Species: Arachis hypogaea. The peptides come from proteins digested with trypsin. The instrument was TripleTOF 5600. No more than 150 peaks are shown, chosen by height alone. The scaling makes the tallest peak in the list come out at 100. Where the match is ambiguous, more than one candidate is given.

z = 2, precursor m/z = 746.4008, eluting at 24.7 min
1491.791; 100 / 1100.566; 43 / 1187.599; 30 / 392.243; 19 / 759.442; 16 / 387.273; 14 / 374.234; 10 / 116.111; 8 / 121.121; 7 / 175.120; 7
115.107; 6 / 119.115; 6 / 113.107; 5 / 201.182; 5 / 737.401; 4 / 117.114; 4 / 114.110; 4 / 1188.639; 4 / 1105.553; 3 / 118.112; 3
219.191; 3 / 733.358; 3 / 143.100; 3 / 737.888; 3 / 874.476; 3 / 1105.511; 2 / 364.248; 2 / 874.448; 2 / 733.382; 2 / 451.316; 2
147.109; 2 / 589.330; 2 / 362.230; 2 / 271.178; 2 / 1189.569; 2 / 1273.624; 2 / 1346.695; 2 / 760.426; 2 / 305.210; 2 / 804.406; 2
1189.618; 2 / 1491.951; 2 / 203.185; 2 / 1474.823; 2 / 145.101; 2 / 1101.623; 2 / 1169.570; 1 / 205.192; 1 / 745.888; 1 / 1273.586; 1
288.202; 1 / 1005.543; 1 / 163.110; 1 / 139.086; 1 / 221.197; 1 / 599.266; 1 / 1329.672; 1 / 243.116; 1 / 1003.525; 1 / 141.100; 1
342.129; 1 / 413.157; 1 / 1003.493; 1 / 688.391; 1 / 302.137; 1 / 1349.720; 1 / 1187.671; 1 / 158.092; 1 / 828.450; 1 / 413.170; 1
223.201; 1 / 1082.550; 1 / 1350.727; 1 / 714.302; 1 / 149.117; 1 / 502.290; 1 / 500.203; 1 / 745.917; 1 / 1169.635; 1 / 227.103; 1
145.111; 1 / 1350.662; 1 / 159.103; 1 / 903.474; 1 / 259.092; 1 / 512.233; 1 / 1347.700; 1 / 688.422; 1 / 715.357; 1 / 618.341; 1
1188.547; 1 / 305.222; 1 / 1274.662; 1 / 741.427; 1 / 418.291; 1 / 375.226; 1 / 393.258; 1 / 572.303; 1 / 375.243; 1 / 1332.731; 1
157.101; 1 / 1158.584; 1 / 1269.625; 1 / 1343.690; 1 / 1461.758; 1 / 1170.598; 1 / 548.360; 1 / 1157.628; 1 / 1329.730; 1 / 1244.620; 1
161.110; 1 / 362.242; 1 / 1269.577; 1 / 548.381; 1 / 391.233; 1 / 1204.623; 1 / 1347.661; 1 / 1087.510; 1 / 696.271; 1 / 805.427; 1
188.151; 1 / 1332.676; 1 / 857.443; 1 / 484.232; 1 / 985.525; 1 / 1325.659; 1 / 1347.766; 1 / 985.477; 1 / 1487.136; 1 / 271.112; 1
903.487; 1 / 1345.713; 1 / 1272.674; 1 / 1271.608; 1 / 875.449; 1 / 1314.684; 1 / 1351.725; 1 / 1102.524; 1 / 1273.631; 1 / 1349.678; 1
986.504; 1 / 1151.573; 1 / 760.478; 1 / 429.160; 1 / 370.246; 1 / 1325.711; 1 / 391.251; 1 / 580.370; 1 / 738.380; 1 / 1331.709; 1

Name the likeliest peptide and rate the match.
[+304.2054]-SPEDAVSDVLR (prob. 99%)

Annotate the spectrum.
parent 1491.791, y10 1100.566, b1 392.243, y7 759.442, y3 387.273, reporter ion 116.111, reporter ion 121.121, y1 175.120, reporter ion 115.107, reporter ion 119.115, reporter ion 113.107, parent-H2O^2+ 737.401, reporter ion 117.114, reporter ion 114.110, reporter ion 118.112, b4 733.358, parent-NH3^2+ 737.888, y8 874.476, b8 1105.511, a1 364.248, y5 589.330, y2-NH3 271.178, tag ion 305.210, b5 804.406, y2 288.202, int. PEDAVS 599.266, int. PED 342.129, y9 1003.493, y6 688.391, int. VSD 302.137, y1-NH3 158.092, int. PEDA 413.170, y10-H2O 1082.550, y4 502.290, b6 903.474, int. PEDAV 512.233, b4-H2O 715.357, b3 618.341, y7-H2O 741.427, y5-NH3 572.303, b9 1204.623, b8-H2O 1087.510, y8-NH3 857.443, y9-H2O 985.477, y3-NH3 370.246

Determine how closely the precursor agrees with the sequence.
The calculated m/z equals 746.4014; accordingly, the error equals -0.9 ppm.